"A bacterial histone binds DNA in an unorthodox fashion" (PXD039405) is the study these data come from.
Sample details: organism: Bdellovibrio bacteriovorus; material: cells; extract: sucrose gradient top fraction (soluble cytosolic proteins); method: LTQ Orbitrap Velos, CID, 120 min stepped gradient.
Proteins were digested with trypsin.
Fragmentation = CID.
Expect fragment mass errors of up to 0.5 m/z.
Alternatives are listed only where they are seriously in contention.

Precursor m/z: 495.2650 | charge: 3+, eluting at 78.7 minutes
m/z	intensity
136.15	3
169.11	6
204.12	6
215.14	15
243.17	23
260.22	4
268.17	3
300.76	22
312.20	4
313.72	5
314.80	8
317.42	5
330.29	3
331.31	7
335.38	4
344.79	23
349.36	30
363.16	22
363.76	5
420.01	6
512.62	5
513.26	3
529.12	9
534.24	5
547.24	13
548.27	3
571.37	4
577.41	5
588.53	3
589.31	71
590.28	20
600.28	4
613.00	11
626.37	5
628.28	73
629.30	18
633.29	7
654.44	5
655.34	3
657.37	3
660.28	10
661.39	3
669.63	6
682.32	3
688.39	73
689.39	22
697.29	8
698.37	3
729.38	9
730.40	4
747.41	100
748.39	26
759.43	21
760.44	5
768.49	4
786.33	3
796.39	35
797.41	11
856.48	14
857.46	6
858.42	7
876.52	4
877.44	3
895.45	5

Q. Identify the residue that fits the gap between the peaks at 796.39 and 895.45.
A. A difference of 99.06 is observed; it matches valine (V), residue mass 99.07.

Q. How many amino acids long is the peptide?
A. Residues: 13.

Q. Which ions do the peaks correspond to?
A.
260.22 → y2 +IK
331.31 → y3 +A
589.31 → y5 +EE
688.39 → y6 +V
344.79 → y6^2
759.43 → y7 +A
856.48 → y8 +P
529.12 → b4
314.80 → b5^2 +V
363.16 → b6^2 +P
796.39 → b7 +A
895.45 → b8 +V
577.41 → b10^2 +EE
613.00 → b11^2 +A
243.17 → y2-NH3
571.37 → y5-H2O
660.28 → b12-H2O^2
628.28 → b5 or y11^2
136.15 → Y immonium
590.28 → y5 iso1
689.39 → y6 iso1
760.44 → y7 iso1
797.41 → b7 iso1
857.46 → y8 iso1

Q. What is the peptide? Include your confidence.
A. VEHYVPAVEEAIK
Match confidence: high, 99%
Runners-up: none